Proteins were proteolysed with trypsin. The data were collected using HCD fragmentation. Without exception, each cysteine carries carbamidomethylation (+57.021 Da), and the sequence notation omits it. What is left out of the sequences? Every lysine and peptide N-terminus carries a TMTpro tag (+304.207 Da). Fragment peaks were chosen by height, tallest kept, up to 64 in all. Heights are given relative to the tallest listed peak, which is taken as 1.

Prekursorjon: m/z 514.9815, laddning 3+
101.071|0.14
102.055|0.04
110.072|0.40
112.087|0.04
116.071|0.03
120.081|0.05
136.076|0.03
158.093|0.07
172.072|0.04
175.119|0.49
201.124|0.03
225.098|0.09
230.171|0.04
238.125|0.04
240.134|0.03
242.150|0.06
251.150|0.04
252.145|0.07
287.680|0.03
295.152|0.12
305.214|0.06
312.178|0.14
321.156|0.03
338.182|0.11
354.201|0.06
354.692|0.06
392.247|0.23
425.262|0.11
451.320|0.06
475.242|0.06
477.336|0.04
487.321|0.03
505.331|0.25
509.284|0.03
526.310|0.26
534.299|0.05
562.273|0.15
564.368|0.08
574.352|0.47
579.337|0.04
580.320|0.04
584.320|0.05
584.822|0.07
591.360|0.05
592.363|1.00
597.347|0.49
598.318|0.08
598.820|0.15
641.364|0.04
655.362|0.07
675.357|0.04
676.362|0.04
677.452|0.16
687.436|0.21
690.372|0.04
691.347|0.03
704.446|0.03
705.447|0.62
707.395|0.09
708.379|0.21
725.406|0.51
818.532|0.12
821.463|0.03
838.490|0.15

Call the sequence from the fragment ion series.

The 3+ precursor at m/z 514.9815 corresponds to a neutral mass of 1541.923 Da.

y series, read from the C-terminus, starting from water plus a proton (19.018):
y1 175.119: +156.101 = R
y2 312.178: +137.059 = H
y3 425.262: +113.084 = L/I
y4 526.310: +101.048 = T
y5 597.347: +71.037 = A
y6 725.406: +128.059 = Q
y7 838.490: +113.084 = L/I
From the end of the y ladder to the whole peptide (MH+): 704.44 = an open gap

b ions: N-terminus first, starting mass one proton (1.007):
b1 392.247: +391.240 = S with the terminal +304.21
b2 505.331: +113.084 = L/I
b3 592.363: +87.032 = S
b4 705.447: +113.084 = L/I
b5 818.532: +113.085 = L/I

Answer: the peptide is SLSLLQATLHR, with calculated mass 1541.921 Da. These steps cannot tell L from I.

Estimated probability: 99%
Annotated peaks: 175.119 -> y1+, 312.178 -> y2+, 425.262 -> y3+, 526.310 -> y4+, 597.347 -> y5+, 725.406 -> y6+, 838.490 -> y7+, 392.247 -> b1+, 505.331 -> b2+, 592.363 -> b3+, 705.447 -> b4+, 818.532 -> b5+, 158.093 -> y1-NH3+, 295.152 -> y2-NH3+, 509.284 -> y4-NH3+, 579.337 -> y5-H2O+, 580.320 -> y5-NH3+, 707.395 -> y6-H2O+, 708.379 -> y6-NH3+, 354.201 -> y6-H2O++, 354.692 -> y6-NH3++, 821.463 -> y7-NH3+, 487.321 -> b2-H2O+, 574.352 -> b3-H2O+, 687.436 -> b4-H2O+, 477.336 -> a2+, 564.368 -> a3+, 677.452 -> a4+, 201.124 -> int. LS, 242.150 -> int. LQ, 251.150 -> int. LH, 101.071 -> Q immonium, 110.072 -> H immonium, 112.087 -> R-NH3 immonium, 305.214 -> tag ion